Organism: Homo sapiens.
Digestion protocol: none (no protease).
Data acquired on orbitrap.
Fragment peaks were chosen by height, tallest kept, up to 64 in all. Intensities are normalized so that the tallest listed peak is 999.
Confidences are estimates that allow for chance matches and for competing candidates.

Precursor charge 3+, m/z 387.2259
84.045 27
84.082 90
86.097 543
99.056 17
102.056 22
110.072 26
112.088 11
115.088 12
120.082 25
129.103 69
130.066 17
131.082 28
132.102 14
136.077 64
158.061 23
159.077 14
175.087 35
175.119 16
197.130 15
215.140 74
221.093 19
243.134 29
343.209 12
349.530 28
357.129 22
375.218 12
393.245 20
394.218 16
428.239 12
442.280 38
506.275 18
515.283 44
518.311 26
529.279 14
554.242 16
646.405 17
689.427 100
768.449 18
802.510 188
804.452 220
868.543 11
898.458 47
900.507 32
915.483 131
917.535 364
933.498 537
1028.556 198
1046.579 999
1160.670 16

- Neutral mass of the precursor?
  That works out to 1158.656 Da: (m/z − 1.00728) × 3.

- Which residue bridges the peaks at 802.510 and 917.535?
  Difference 115.025, in line with aspartate (D) (residue mass 115.027).

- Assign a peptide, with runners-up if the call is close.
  {"LEDRKMVRI": "99%"}

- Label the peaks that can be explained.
  132.102  y1
518.311  y4
646.405  y5
802.510  y6
917.535  y7
1046.579  y8
349.530  y8^3
243.134  b2
1028.556  b8
393.245  y6-17^2
900.507  y7-17
515.283  y8-17^2
506.275  b8-17^2
215.140  a2
84.045  Imm-E-18
84.082  Imm-K-17
86.097  Imm-L/I
102.056  Imm-E
112.088  Imm-R-17